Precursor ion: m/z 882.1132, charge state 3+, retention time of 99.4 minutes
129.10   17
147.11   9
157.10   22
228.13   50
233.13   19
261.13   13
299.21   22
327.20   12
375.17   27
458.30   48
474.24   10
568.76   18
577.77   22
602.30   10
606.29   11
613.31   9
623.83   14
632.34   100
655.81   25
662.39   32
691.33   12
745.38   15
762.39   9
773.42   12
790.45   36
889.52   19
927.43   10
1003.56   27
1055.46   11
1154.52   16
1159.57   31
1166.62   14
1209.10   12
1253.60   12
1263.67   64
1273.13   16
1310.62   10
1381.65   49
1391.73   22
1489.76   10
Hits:
#1 VGAVDMTQHQSVGAPYNVQGFPTIK: 99%
Molecular formula: C117H182N32O36S; Monoisotopic mass: 2643.3115 Da; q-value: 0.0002; Source protein: Protein disulfide-isomerase A6 homolog (HPBE_LOCUS20511, A0A183GE00); Protein positions: 108-132; Order not shown by the fragments: D5-S11, G20-F21, P22-I24
What each peak is:
129.10   17 (?)
147.11   9 (y1)
157.10   22 (b2)
228.13   50 (b3)
233.13   19 (?)
261.13   13 (?)
299.21   22 (a4)
327.20   12 (b4)
375.17   27 (internal PYN)
458.30   48 (y4)
474.24   10 (?)
568.76   18 (b11-H2O(2+))
577.77   22 (b11(2+))
602.30   10 (internal PYNVQ)
606.29   11 (?)
613.31   9 (?)
623.83   14 (y11-NH3(2+))
632.34   100 (y11(2+))
655.81   25 (b13(2+))
662.39   32 (y6)
691.33   12 (b14(2+))
745.38   15 (?)
762.39   9 (?)
773.42   12 (y7-NH3)
790.45   36 (y7)
889.52   19 (y8)
927.43   10 (?)
1003.56   27 (y9)
1055.46   11 (?)
1154.52   16 (b11)
1159.57   31 (y21(2+))
1166.62   14 (y10)
1209.10   12 (y22(2+))
1253.60   12 (b12)
1263.67   64 (y11)
1273.13   16 (y24(2+))
1310.62   10 (b13)
1381.65   49 (b14)
1391.73   22 (y13)
1489.76   10 (?)

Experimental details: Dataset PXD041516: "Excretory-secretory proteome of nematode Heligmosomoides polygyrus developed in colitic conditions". Biological source: Heligmosomoides polygyrus bakeri. The study compares the excretory-secretory proteins of Heligmosomoides polygyrus bakeri fourth-stage larvae, males and females, that developed in mice with dextran sulphate sodium-induced colitis or in untreated control mice. Larvae were collected six days after infection, cultured by sex, and their secreted proteins identified by LC-MS/MS. The sample: material: excretory-secretory products; time: L4 stage (6 days post infection). Protein digestion was performed with trypsin. Mass spectrometer: LTQ Orbitrap Elite.